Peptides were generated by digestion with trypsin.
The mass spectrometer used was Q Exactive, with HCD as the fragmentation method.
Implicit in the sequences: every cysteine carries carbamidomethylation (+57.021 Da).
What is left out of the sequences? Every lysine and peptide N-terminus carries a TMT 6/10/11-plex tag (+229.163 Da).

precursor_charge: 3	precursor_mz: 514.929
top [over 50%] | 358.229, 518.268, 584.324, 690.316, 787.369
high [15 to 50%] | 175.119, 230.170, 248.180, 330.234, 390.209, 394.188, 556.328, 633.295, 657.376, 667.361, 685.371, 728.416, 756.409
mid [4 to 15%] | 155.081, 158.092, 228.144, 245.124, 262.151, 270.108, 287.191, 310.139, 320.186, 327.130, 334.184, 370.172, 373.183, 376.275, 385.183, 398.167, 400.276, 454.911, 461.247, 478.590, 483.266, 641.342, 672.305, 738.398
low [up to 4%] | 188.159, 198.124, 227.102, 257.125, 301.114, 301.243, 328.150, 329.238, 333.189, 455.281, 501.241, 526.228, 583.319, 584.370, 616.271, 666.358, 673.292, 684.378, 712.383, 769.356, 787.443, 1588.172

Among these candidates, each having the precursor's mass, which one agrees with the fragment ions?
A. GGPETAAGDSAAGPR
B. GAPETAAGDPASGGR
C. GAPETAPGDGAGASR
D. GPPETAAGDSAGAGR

Option C. Matched b and y ions stand at 2 for A, 9 for B, 16 for C and 5 for D.

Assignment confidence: confident
Explained peaks: 155.081 = PG internal, 158.092 = y1-NH3, 175.119 = y1, 227.102 = PE internal, 230.170 = cleaved tag, 245.124 = y2-NH3, 257.125 = GAGA internal, 262.151 = y2, 270.108 = PGD internal, 287.191 = b1, 301.114 = GDGA internal, 310.139 = PET-H2O internal, 327.130 = PGDG internal, 328.150 = PET internal, 330.234 = a2, 333.189 = y3, 358.229 = b2, 373.183 = y4-NH3, 385.183 = y9-H2O^2+, 390.209 = y4, 394.188 = y9^2+, 398.167 = PGDGA internal, 455.281 = b3, 461.247 = y5, 501.241 = y6-NH3, 518.268 = y6, 556.328 = a4, 584.324 = b4, 616.271 = y7-NH3, 633.295 = y7, 657.376 = a5, 667.361 = b5-H2O, 672.305 = y8-H2O, 673.292 = y8-NH3, 685.371 = b5, 690.316 = y8, 728.416 = a6, 738.398 = b6-H2O, 756.409 = b6, 769.356 = y9-H2O, 787.369 = y9